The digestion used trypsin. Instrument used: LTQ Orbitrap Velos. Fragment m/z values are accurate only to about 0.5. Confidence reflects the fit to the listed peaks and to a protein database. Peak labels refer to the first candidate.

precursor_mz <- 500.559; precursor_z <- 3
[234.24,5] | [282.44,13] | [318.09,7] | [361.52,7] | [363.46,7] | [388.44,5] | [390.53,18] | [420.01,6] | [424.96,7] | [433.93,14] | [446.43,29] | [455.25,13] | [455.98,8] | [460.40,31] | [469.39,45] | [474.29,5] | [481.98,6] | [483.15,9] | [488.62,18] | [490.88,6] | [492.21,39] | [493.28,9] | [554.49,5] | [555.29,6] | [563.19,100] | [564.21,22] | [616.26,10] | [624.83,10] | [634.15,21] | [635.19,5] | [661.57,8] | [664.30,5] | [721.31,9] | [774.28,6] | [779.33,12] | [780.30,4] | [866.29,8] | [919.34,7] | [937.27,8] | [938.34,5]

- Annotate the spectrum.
  234.24 y2 | 282.44 y5(2+) | 318.09 y6(2+) | 390.53 b6(2+) | 433.93 b7(2+) | 446.43 y12(3+) | 460.40 b8-H2O(2+) | 469.39 b8(2+) | 483.15 b4-H2O | 492.21 y4 | 493.28 y4+i | 563.19 y5 | 564.21 y5+i | 616.26 y6-H2O or y11-H2O(2+) | 624.83 b11-H2O(2+) | 634.15 y6 or b11(2+) | 664.30 b5 | 721.31 y7 | 779.33 b6 | 780.30 b6+i | 866.29 b7 | 919.34 b8-H2O | 937.27 b8 | 938.34 b8+i

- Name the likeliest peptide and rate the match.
  #1 YSHIYDSAAEESK (prob. 0.99)

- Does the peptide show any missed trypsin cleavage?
  No missed cleavages.

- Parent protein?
  ATP synthase subunit d, mitochondrial (BEMITA_LOCUS1298, A0A9N9ZY25), residues 85 to 97.